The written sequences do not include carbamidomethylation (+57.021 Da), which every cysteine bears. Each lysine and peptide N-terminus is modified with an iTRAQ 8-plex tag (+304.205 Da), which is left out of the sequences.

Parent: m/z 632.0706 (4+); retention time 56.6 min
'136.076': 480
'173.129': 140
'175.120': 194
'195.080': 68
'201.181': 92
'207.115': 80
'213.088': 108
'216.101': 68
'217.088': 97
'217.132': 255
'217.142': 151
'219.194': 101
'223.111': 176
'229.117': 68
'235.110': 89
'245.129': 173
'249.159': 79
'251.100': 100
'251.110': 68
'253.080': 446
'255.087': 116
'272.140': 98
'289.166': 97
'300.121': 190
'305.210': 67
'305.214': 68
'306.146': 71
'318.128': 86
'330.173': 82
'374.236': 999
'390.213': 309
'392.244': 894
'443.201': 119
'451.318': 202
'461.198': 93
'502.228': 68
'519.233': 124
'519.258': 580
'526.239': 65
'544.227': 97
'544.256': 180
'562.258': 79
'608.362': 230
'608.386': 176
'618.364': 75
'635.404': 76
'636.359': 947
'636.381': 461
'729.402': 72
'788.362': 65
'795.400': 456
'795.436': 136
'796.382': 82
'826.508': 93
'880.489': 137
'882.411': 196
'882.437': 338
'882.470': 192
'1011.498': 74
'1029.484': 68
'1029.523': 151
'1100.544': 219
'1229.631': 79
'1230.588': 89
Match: SPFPFSETVEAFSYLETNR [0.99]
Modified residues: only the fixed ones
Elemental formula: C109[13C]7H169N26[15N]O36
Precursor error: +4.1 ppm
Cleavages seen: 11 of 18
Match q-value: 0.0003
Protein: Enoyl reductase (ER) domain-containing protein (Ahy_A06g029967, A0A445CUR8)
Location: 289-307
Organism: Arachis hypogaea
Order not shown by the fragments: P2-F3, P4-F5, S6-E10, Y14-L15
Fragment annotation: 136.076 is Y immonium; 175.120 is y1; 207.115 is int(FS-CO); 216.101 is int(TN); 235.110 is int(FS); 245.129 is int(PF); 272.140 is y2-NH3; 289.166 is y2; 305.214 is whole tag; 306.146 is int(AFS); 390.213 is y3; 392.244 is b1; 502.228 is y4-NH3; 519.258 is y4; 562.258 is int(PFSET); 608.362 is a3; 618.364 is b3-H2O; 636.359 is b3; 795.400 is y6; 880.489 is b5; 882.437 is y7; 1011.498 is y8-H2O; 1029.484 is y8; 1100.544 is y9

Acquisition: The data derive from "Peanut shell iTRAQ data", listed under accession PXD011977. The sample was obtained from Arachis hypogaea. Sample conditions: run type: fraction series; material: shell; extract: high-pH reversed-phase peptide fraction; itraq channels: mixed treatment conditions. Proteolysis was carried out with trypsin. Spectrometer: TripleTOF 5600.